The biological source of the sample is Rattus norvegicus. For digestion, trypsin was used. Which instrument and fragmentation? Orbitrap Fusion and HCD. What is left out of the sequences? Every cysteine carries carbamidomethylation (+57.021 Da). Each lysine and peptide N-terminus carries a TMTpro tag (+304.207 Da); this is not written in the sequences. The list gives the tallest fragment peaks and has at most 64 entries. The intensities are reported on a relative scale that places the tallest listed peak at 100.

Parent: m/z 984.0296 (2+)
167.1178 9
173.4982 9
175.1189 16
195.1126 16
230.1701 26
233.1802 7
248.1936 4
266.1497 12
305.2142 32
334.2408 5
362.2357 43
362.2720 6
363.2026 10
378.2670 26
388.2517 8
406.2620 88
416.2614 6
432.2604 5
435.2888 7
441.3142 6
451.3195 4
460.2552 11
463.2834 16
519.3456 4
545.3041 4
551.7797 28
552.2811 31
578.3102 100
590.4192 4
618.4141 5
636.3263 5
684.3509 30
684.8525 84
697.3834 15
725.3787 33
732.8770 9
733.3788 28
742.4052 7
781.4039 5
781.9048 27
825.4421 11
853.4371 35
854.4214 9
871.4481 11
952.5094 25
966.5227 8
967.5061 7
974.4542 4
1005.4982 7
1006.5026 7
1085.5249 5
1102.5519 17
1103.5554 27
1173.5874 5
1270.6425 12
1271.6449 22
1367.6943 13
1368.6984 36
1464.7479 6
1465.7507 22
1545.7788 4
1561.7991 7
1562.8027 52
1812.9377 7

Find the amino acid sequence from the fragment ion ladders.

The uncharged mass of the precursor at m/z 984.0296 (2+) is 1966.045 Da.

The y ions, taken from the C-terminus, build up from water plus a proton (19.018):
y1 175.1189: +156.1011 = R
y3 416.2614: +241.1425 = a mass that would fit L/I + Q
y4 545.3041: +129.0427 = E
y(n) 1005.4982: +460.1941 = an unassigned stretch
y(n) 1102.5519: +97.0537 = P
y(n) 1173.5874: +71.0355 = A
y(n) 1270.6425: +97.0551 = P
y(n) 1367.6943: +97.0518 = P
y(n) 1464.7479: +97.0536 = P
y(n) 1561.7991: +97.0512 = P
Whole peptide (MH+) minus the last y ion: 405.25 = T with the terminal +304.21

Sequence with mass gaps: TPPPPAP{460.1941}E{241.1425}R.

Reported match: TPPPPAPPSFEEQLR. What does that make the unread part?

460.1941 = PSFE (calculated 460.196)
241.1425 = QL (calculated 241.143)
Whole peptide: calculated 1966.048 Da, measured 1966.045.

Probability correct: 0.99
Peaks accounted for:
175.1189 y_1
416.2614 y_3
545.3041 y_4
1005.4982 y_8
1102.5519 y_9
551.7797 y_9(2+)
1173.5874 y_10
1270.6425 y_11
1367.6943 y_12
684.3509 y_12(2+)
1464.7479 y_13
732.8770 y_13(2+)
1561.7991 y_14
781.4039 y_14(2+)
406.2620 b_1
1085.5249 y_9-NH3
378.2670 a_1
266.1497 int(PPA)
363.2026 int(PPPA)
460.2552 int(PPPPA)
305.2142 intact tag
552.2811 y_9(2+)+i
1006.5026 y_8+i